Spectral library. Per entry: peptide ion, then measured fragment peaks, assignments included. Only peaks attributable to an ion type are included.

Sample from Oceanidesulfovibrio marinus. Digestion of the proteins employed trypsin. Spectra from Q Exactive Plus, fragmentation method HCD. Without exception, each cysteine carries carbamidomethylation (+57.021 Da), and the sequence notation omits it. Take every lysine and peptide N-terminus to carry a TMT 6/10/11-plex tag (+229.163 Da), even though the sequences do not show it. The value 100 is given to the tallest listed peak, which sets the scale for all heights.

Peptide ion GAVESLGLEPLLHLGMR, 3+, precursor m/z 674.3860
936.544|100 (y8)
843.476|85 (b7)
468.775|44 (y8^2)
613.323|34 (y5)
586.339|27 (b4)
726.407|25 (y6)
1085.603|23 (b9)
211.144|21 (internal PL)
183.149|21 (internal PL-28)
956.560|20 (b8)
655.360|20 (b5-18)
363.180|18 (y3)
786.454|17 (b6)
476.263|16 (y4)
524.291|15 (y9-18^2)
1065.588|15 (y9)
230.170|15 (cleaved tag)
457.296|13 (b3)
171.113|13 (internal AV)
102.055|12 (immonium E)
143.118|12 (internal AV-28)
110.071|11 (immonium H)
839.492|11 (y7)
307.165|10 (y5^2)
Assignment confidence: very high, 99%

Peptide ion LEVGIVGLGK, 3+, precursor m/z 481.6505
433.297|100 (y2)
628.386|60 (b4)
741.470|54 (b5)
603.402|48 (y4)
143.118|20 (internal GI-28)
376.275|19 (y1)
897.560|17 (b7)
546.381|13 (y3)
230.170|12 (cleaved tag)
713.476|11 (a5)
472.296|8 (b2)
171.113|7 (internal GI)
840.538|7 (b6)
571.364|6 (b3)
702.472|5 (y5)
343.255|5 (b1)
273.694|5 (y3^2)
157.097|3 (internal VG)
Assignment confidence: very high, 99%

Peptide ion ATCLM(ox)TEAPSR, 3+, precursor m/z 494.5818
562.285|100 (b3)
230.170|80 (cleaved tag)
430.240|71 (y4)
175.119|70 (y1)
675.369|54 (b4)
660.330|54 (y6)
359.203|45 (y3)
559.283|33 (y5)
158.092|20 (y1-17)
402.254|18 (b2)
342.176|18 (y3-17)
112.087|15 (immonium R-17)
743.365|14 (y7-64)
133.043|13 (immonium C(cam))
534.289|13 (a3)
647.374|12 (a4)
Assignment confidence: very high, 98%

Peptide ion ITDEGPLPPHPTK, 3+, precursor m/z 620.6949
574.375|100 (y3)
453.273|95 (y6^2)
955.528|54 (b7)
745.392|38 (b5)
110.071|34 (immonium H)
230.170|25 (cleaved tag)
356.220|23 (y4^2)
808.486|21 (y5)
927.534|19 (a7)
376.275|16 (y1)
559.328|15 (b3)
477.323|13 (y2)
235.119|12 (internal PH)
287.691|11 (y3^2)
688.370|11 (b4)
905.541|9 (y6)
347.215|9 (y4-18^2)
643.849|8 (b10^2)
332.171|8 (internal PPH)
711.434|7 (y4)
343.253|7 (b1)
842.444|7 (b6)
404.746|6 (y5^2)
207.123|5 (internal PH-28)
Assignment confidence: very high, 99%

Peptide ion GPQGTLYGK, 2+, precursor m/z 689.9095
230.170|100 (cleaved tag)
287.191|30 (b1)
376.275|25 (y1)
433.297|25 (y2)
596.360|21 (y3)
136.076|14 (immonium Y)
681.400|13 (precursor-17^2)
867.510|12 (y6)
783.455|12 (b6)
512.302|10 (b3)
680.899|10 (precursor-18^2)
709.445|9 (y4)
946.521|9 (b7)
1092.627|9 (y8)
670.372|9 (b5)
810.494|7 (y5)
Assignment confidence: very high, 99%